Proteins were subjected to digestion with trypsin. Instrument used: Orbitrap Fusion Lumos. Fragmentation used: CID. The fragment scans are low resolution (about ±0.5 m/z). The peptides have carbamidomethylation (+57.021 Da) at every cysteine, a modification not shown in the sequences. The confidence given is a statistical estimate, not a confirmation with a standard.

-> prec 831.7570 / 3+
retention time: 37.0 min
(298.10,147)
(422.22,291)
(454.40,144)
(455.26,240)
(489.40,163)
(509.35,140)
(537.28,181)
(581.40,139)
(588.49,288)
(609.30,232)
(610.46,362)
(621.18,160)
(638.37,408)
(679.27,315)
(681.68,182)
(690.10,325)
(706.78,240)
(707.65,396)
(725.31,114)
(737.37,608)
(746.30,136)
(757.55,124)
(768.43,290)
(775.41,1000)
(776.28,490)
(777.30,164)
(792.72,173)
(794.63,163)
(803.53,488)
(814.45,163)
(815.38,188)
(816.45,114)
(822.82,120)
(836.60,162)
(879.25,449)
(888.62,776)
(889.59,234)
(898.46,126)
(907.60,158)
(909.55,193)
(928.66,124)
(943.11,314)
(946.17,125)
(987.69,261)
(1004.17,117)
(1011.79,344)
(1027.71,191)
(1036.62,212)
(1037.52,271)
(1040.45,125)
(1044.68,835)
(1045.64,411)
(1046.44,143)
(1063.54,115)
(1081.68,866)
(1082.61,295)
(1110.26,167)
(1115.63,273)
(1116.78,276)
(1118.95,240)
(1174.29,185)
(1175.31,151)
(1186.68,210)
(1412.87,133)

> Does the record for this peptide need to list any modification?
None to report.

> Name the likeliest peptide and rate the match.
- AWTIHKGDTAPEAAGVIHTDFQK, probability 0.99

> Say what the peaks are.
422.22 [y3], 537.28 [y4], 609.30 [b5], 638.37 [y5], 690.10 [b13^2], 725.31 [b14^2], 737.37 [b6], 746.30 [y21^3], 775.41 [y6], 776.28 [y6 iso1], 794.63 [b7 or b16-H2O^2], 803.53 [b16^2], 879.25 [y17^2], 888.62 [y7], 889.59 [y7 iso1], 909.55 [b8], 928.66 [b18^2], 943.11 [y18^2], 987.69 [y8], 1011.79 [y19^2], 1027.71 [b20-H2O^2 or y9-NH3], 1036.62 [b20^2], 1044.68 [y9], 1045.64 [y9 iso1], 1063.54 [b10-H2O], 1081.68 [b10], 1082.61 [b10 iso1], 1115.63 [y10], 1118.95 [y21^2], 1174.29 [b22^2], 1186.68 [y11], 1412.87 [y13]